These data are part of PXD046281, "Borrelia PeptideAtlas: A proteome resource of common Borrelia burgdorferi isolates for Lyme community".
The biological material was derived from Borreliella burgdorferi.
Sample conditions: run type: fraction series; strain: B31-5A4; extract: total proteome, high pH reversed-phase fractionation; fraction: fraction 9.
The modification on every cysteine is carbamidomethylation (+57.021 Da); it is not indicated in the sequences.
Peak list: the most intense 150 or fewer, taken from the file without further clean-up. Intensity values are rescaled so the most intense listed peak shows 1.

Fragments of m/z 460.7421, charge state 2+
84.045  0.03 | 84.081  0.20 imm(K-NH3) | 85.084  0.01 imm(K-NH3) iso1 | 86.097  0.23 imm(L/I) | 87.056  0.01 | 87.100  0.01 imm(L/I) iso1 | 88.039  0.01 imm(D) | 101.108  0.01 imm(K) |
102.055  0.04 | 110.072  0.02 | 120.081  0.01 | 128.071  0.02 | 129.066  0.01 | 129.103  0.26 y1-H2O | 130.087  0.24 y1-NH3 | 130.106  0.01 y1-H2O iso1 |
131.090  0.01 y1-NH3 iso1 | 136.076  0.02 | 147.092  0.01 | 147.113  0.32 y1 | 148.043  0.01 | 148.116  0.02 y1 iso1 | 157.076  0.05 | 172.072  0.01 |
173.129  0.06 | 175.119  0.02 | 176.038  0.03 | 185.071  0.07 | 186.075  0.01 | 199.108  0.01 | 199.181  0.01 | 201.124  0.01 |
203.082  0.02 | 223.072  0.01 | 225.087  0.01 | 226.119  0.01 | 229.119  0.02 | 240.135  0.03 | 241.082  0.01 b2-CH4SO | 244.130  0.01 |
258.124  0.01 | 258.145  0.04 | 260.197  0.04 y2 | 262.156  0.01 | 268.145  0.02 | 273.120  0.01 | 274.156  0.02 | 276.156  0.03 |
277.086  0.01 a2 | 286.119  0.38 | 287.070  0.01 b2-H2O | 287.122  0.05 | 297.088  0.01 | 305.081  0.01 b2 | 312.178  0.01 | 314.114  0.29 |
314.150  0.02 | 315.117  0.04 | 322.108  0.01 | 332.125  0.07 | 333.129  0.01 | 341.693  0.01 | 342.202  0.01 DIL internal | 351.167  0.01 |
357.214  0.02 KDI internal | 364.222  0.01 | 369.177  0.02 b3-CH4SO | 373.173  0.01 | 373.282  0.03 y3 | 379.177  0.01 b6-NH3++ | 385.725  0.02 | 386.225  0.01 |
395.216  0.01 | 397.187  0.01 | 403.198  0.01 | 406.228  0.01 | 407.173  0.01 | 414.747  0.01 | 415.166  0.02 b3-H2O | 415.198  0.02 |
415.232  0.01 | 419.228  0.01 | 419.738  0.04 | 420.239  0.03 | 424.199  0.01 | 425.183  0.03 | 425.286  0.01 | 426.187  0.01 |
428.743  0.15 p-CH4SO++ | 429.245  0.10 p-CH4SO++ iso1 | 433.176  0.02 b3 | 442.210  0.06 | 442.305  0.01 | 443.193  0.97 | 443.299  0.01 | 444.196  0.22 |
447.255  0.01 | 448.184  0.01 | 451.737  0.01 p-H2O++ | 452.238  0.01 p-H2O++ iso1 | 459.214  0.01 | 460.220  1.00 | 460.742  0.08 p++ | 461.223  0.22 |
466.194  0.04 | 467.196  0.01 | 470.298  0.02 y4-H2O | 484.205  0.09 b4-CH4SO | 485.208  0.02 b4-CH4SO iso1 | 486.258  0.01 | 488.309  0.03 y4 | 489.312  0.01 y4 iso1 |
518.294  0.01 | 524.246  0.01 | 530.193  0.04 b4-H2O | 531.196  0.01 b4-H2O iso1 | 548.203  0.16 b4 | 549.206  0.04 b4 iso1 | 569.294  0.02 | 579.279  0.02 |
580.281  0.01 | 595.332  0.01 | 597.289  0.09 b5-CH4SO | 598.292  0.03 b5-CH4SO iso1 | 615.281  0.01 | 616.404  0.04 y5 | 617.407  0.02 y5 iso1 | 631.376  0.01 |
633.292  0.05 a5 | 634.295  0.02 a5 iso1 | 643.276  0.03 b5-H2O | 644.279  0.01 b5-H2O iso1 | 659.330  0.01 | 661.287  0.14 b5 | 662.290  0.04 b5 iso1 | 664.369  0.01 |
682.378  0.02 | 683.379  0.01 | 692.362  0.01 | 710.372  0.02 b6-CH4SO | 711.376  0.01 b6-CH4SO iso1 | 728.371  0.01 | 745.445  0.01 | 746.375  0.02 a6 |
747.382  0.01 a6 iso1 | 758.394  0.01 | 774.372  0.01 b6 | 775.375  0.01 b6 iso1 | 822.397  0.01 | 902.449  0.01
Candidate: (+42.01)-DM(+15.99)KDILK (0.99)
PTMs: acetylation on the N-terminus and oxidation on M2
Monoisotopic mass: 919.4685 Da
Mass error: +1.3 ppm
Bonds covered: 5 of 6